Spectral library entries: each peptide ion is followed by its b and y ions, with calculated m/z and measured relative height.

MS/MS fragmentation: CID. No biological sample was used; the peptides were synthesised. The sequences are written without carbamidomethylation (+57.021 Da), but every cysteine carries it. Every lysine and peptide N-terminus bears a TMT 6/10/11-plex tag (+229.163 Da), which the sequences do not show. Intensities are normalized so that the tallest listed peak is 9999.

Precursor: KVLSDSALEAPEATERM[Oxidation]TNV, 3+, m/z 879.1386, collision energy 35
343.75 = 200 b2++
400.29 = 300 b3++
443.81 = 200 b4++
501.32 = 3100 b5++
544.84 = 1200 b6++
580.36 = 3300 b7++
582.27 = 800 y10++
587.43 = 200 b1+
617.79 = 400 y11++
636.31 = 600 y5+
636.90 = 3798 b8++
686.50 = 200 b2+
701.42 = 8100 b9++
736.94 = 9999 b10++
738.85 = 200 y13++
765.36 = 300 y6+
774.37 = 100 y14++
785.47 = 200 b11++
799.58 = 200 b3+
849.99 = 700 b12++
866.40 = 300 y7+
885.51 = 300 b13++
886.61 = 100 b4+
936.03 = 300 b14++
937.44 = 900 y8+
1000.55 = 500 b15++
1001.64 = 400 b5+
1066.48 = 300 y9+
1078.60 = 500 b16++
1088.67 = 200 b6+
1152.12 = 500 b17++
1159.71 = 600 b7+
1163.54 = 6000 y10+
1202.64 = 600 b18++
1234.57 = 1600 y11+
1272.79 = 500 b8+
1363.62 = 800 y12+
1401.84 = 700 b9+
1472.87 = 1200 b10+
1476.70 = 200 y13+
1634.77 = 400 y15+

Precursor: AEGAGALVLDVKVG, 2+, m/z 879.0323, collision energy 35
301.21 = 900 b1+
430.25 = 2199 b2+
487.27 = 1899 b3+
532.37 = 1999 y3+
536.35 = 200 y8++
558.31 = 1700 b4+
571.87 = 100 y9++
600.38 = 500 y10++
615.33 = 1700 b5+
631.43 = 8197 y4+
664.41 = 200 y12++
686.37 = 3899 b6+
728.93 = 400 y13++
746.46 = 2400 y5+
791.98 = 9999 b12++
799.45 = 5600 b7+
841.52 = 7699 b13++
859.55 = 3401 y6+
898.52 = 3401 b8+
958.61 = 2900 y7+
1011.60 = 1999 b9+
1071.70 = 2099 y8+
1126.63 = 9999 b10+
1142.73 = 1300 y9+
1199.76 = 2400 y10+
1225.70 = 1500 b11+
1270.79 = 500 y11+
1327.81 = 2600 y12+
1456.86 = 1100 y13+
1582.96 = 200 b12+

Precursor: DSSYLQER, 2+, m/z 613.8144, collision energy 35
175.12 = 500 y1+
273.16 = 800 y4++
304.16 = 400 y2+
345.20 = 3300 b1+
354.69 = 300 y5++
398.20 = 800 y6++
432.23 = 1400 b2+
519.26 = 1899 b3+
545.30 = 900 y4+
682.32 = 8598 b4+
708.37 = 1200 y5+
795.41 = 9999 b5+
882.43 = 7997 y7+
923.47 = 6000 b6+
1052.51 = 6498 b7+

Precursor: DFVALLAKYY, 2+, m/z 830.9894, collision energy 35
345.14 = 1400 y2+
492.27 = 1700 b2+
591.33 = 2099 b3+
658.92 = 9999 b8++
662.37 = 2199 b4+
702.40 = 1300 y3+
773.44 = 2199 y4+
775.46 = 3000 b5+
886.52 = 1600 y5+
888.54 = 2099 b6+
959.58 = 900 b7+
999.61 = 900 y6+
1070.64 = 1400 y7+
1169.71 = 400 y8+
1316.83 = 300 b8+

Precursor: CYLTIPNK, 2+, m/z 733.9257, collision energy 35
376.28 = 1300 y1+
390.20 = 1000 b1+
457.80 = 500 y6++
490.32 = 300 y2+
539.33 = 300 y7++
553.26 = 1400 b2+
587.37 = 9999 y3+
666.35 = 2500 b3+
700.46 = 1800 y4+
767.40 = 3601 b4+
801.50 = 1600 y5+
880.48 = 3300 b5+
914.59 = 1100 y6+
1077.65 = 900 y7+
1091.58 = 300 b7+

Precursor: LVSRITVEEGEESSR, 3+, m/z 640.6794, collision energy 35
262.15 = 170 y2+
332.65 = 339 y6++
343.25 = 2712 b1+
349.18 = 2541 y3+
399.77 = 339 b5++
442.32 = 2033 b2+
450.30 = 678 b6++
461.69 = 508 y8++
478.23 = 4067 y4+
499.83 = 339 b7++
511.23 = 339 y9++
529.35 = 847 b3+
561.75 = 678 y10++
564.35 = 5590 b8++
607.27 = 2033 y5+
618.29 = 1694 y11++
628.87 = 8134 b9++
657.38 = 1186 b10++
664.29 = 5082 y6+
685.46 = 339 b4+
696.34 = 170 y12++
721.91 = 9491 b11++
739.86 = 847 y13++
786.43 = 9999 b12++
789.39 = 3388 y14++
793.33 = 3899 y7+
798.54 = 339 b5+
829.94 = 3388 b13++
873.46 = 3220 b14++
899.59 = 170 b6+
922.37 = 2881 y8+
998.66 = 170 b7+
1021.44 = 1017 y9+
1122.49 = 1186 y10+
1235.57 = 678 y11+

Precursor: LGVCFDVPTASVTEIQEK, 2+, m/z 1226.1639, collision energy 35
376.28 = 800 y1+
400.28 = 400 b2+
499.34 = 500 b3+
505.32 = 700 y2+
633.38 = 1000 y3+
659.37 = 600 b4+
746.46 = 600 y4+
806.44 = 400 b5+
875.50 = 500 y5+
921.47 = 9999 b6+
976.55 = 900 y6+
1020.54 = 5297 b7+
1075.62 = 500 y7+
1117.59 = 300 b8+
1162.65 = 2400 y8+
1218.64 = 300 b9+
1233.69 = 300 y9+
1289.68 = 700 b10+
1334.74 = 400 y10+
1376.71 = 200 b11+
1431.79 = 7699 y11+
1475.78 = 500 b12+
1530.86 = 4599 y12+
1576.82 = 100 b13+
1645.88 = 800 y13+
1705.87 = 800 b14+
1792.95 = 400 y14+
1818.95 = 700 b15+
1947.01 = 300 b16+
1952.98 = 800 y15+

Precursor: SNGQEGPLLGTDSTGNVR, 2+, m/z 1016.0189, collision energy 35
317.20 = 300 b1+
388.23 = 100 y3+
431.25 = 400 b2+
445.25 = 400 y4+
488.27 = 600 b3+
546.30 = 300 y5+
615.33 = 600 y12++
616.33 = 2400 b4+
633.33 = 9999 y6+
643.84 = 100 y13++
745.37 = 4699 b5+
748.36 = 800 y7+
800.90 = 200 y16++
802.39 = 2300 b6+
849.41 = 600 y8+
857.92 = 100 y17++
899.44 = 600 b7+
906.43 = 4199 y9+
1019.51 = 100 y10+
1125.61 = 3899 b9+
1132.60 = 300 y11+
1182.63 = 600 b10+
1229.65 = 1800 y12+
1283.68 = 500 b11+
1286.67 = 5600 y13+
1398.71 = 7201 b12+
1415.71 = 800 y14+
1485.74 = 200 b13+
1543.77 = 200 y15+
1586.79 = 400 b14+
1600.79 = 700 y16+
1643.81 = 100 b15+
1714.84 = 500 y17+
1757.85 = 500 b16+
1856.92 = 800 b17+

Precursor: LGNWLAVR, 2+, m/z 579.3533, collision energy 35
175.12 = 2300 y1+
229.66 = 500 y4++
274.19 = 400 y2+
343.25 = 3300 b1+
345.22 = 900 y3+
400.28 = 900 b2+
458.31 = 1000 y4+
514.32 = 2400 b3+
644.39 = 1300 y5+
700.40 = 6801 b4+
758.43 = 1000 y6+
813.48 = 5600 b5+
815.45 = 7597 y7+
884.52 = 9999 b6+
983.59 = 6601 b7+

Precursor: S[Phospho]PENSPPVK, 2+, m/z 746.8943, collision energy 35
376.28 = 1800 y1+
397.17 = 4099 b1+
475.34 = 200 y2+
548.81 = 300 y8++
572.40 = 1100 y3+
623.26 = 1300 b3+
669.45 = 9999 y4+
737.31 = 1200 b4+
756.48 = 1999 y5+
824.34 = 1300 b5+
870.52 = 1700 y6+
921.39 = 200 b6+
1096.62 = 8100 y8+
1117.51 = 700 b8+

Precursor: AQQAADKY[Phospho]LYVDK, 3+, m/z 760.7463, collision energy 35
301.21 = 400 b1+
376.28 = 3100 y1+
377.22 = 500 y4++
429.27 = 500 b2+
491.30 = 900 y2+
557.32 = 600 b3+
586.35 = 600 b7++
590.37 = 800 y3+
628.36 = 600 b4+
699.40 = 700 b5+
707.86 = 900 b8++
733.91 = 9999 y7++
753.43 = 500 y4+
764.40 = 400 b9++
791.42 = 700 y8++
814.43 = 4599 b6+
826.94 = 600 y9++
845.93 = 1800 b10++
862.46 = 800 y10++
866.52 = 600 y5+
895.47 = 1300 b11++
952.98 = 5698 b12++
1109.55 = 300 y6+

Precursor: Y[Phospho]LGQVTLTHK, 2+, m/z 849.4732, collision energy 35
376.28 = 7001 y1+
473.20 = 4199 b1+
513.33 = 6298 y2+
556.83 = 200 y8++
586.28 = 2400 b2+
613.38 = 400 y9++
614.38 = 6201 y3+
643.31 = 1700 b3+
661.84 = 500 b9++
727.47 = 3999 y4+
771.36 = 9999 b4+
828.51 = 9398 y5+
870.43 = 4799 b5+
927.58 = 2800 y6+
971.48 = 600 b6+
1055.64 = 700 y7+
1084.56 = 800 b7+
1112.66 = 3200 y8+
1185.61 = 200 b8+
1225.75 = 3401 y9+
1322.67 = 2199 b9+